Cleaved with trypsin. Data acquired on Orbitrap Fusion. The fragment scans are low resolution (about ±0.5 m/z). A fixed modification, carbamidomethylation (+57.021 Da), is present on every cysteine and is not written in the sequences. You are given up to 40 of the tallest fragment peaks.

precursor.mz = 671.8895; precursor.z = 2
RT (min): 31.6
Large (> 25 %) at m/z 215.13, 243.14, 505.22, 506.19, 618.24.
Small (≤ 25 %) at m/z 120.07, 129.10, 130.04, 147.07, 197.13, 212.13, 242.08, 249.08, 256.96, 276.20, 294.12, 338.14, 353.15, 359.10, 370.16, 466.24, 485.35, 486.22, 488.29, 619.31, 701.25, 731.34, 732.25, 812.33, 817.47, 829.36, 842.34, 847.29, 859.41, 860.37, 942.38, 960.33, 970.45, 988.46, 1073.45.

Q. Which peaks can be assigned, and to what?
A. 505.22 is y4; 243.14 is b2; 506.19 is y4 isotope; 215.13 is a2; 618.24 is y5; 731.34 is y6; 859.41 is y7; 120.07 is immonium F; 129.10 is y1-18; 619.31 is y5 isotope; 294.12 is y2; 466.24 is b4-18; 732.25 is y6 isotope; 860.37 is y7 isotope; 970.45 is y8-17; 147.07 is y1; 338.14 is b3-18

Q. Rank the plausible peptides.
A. ELLQQLLPNFK 0.99

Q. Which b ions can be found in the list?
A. b2.